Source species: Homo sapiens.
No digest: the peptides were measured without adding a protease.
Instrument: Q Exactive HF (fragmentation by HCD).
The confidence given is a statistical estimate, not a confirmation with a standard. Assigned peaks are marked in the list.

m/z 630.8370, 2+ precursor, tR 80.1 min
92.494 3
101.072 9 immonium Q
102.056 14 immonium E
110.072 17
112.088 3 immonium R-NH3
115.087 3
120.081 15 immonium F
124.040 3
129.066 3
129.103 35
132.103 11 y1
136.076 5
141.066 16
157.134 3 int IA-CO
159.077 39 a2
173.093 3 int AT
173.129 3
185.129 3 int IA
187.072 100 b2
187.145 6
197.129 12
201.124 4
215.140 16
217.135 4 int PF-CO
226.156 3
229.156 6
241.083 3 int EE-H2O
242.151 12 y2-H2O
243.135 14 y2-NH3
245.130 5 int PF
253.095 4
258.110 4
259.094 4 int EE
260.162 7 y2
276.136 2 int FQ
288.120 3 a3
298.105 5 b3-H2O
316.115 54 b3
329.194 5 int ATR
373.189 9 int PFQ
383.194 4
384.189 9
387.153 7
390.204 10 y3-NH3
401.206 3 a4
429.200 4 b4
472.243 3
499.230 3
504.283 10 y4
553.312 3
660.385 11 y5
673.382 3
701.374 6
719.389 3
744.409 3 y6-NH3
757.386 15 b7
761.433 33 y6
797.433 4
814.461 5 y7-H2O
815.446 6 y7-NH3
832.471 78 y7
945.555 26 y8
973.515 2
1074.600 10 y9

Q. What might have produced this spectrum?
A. GEEIATRPFQL
Confidence: confident, 99%

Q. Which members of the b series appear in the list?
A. b2, b3, b4 and b7.

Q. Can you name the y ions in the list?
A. y1, y2, y4, y5, y6, y7, y8 and y9.

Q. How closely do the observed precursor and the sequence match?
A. The theoretical m/z is 630.8328, which gives an error of +6.7 ppm.

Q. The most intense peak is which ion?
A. That's b2 at m/z 187.072, in other words the first 2 residues (GE), charge 1+.